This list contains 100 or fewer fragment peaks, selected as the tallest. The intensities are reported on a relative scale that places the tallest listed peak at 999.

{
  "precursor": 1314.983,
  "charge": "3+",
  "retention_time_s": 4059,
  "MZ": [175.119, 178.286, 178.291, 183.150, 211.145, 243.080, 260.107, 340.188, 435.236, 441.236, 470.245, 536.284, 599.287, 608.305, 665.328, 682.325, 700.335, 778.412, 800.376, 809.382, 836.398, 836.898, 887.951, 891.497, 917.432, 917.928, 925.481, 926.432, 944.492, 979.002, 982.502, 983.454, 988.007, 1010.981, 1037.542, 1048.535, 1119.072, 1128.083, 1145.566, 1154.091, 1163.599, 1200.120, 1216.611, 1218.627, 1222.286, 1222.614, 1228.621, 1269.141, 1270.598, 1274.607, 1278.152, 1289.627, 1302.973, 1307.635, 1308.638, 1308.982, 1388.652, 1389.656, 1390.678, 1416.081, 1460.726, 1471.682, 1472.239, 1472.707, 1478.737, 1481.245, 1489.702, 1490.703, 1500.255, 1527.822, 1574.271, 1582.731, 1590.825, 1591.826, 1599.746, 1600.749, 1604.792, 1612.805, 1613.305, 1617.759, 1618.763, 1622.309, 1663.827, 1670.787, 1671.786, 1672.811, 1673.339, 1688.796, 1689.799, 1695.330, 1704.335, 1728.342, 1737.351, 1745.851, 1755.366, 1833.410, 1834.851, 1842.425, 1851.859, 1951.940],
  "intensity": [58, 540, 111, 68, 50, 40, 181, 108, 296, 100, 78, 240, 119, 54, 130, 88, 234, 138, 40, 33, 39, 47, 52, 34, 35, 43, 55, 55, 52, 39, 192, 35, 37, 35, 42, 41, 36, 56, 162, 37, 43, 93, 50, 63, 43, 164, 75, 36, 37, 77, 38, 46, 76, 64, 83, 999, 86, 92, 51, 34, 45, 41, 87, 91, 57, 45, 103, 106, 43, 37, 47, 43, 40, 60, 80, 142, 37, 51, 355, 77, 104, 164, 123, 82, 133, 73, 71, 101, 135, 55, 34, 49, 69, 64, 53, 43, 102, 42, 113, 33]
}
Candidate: VC(cam)PIETPEGPNIGLIN(deam)SLSVYAQTNEYGFLETPYR
Certainty: 0.70
Other contenders: VC(cam)PIETPEGPN(deam)IGLINSLSVYAQTNEYGFLETPYR, 0.15; another sequence or form, 0.15
Protein match: DNA-directed RNA polymerase subunit beta (rpoB, P0A8V4)
Residues: 558-592
Taxon: Escherichia coli
Neutral mass: 3941.927 Da
Labelled peaks for the first candidate: 1308.982 precursor-H2O+++ | 1613.305 y29-H2O++ | 435.236 y3+ | 536.284 y4+ | 700.335 b6+ | 982.502 y8+ | 260.107 b2+ | 1622.309 y29++ | 1145.566 y9+ | 1600.749 y13-H2O+ 13C | 778.412 y6+ | 1689.799 y14+ 13C | 1671.786 y14-H2O+ 13C | 665.328 y5+ | 1663.827 y30-H2O++ | 599.287 b5+ | 1851.859 y15+ | 340.188 internal PIE | 1490.703 y12+ 13C | 1618.763 y13+ 13C | 1489.702 y12+ | 1688.796 y14+ | 441.236 internal PIET | 1389.656 y11+ 13C | 682.325 b6-H2O+ | 1472.239 y26-NH3++ | 1388.652 y11+ | 1308.638 b12+ 13C | 1670.787 y14-H2O+ | 1599.746 y13-H2O+ | 470.245 b4+ | 1274.607 y10+ | 1617.759 y13+ | 1672.811 y30++ | 1737.351 y31++ | 183.150 internal PI-CO | 1307.635 b12+ | 1591.826 b15+ 13C | 175.119 y1+ | 926.432 b8+ | 925.481 y7+ | 608.305 internal PEGPNI | 211.145 internal PI | 1728.342 y31-H2O++ | 1289.627 b12-H2O+ | 1460.726 b14-NH3+ | 917.928 y15-NH3++ | 1500.255 y27-H2O++ | 1833.410 y33-H2O++ | 1842.425 y33++ | 1471.682 y12-H2O+ | 800.376 y13-H2O++ | 1590.825 b15+ | 917.432 y15-H2O++ | 983.454 b9+ | 809.382 y13++

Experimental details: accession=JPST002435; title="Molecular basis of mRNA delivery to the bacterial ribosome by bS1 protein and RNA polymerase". The material is from Escherichia coli. The sample: fraction: peptide SEC fraction 5. Proteins were cut into peptides with trypsin. Which instrument and fragmentation? Orbitrap Fusion Lumos and HCD.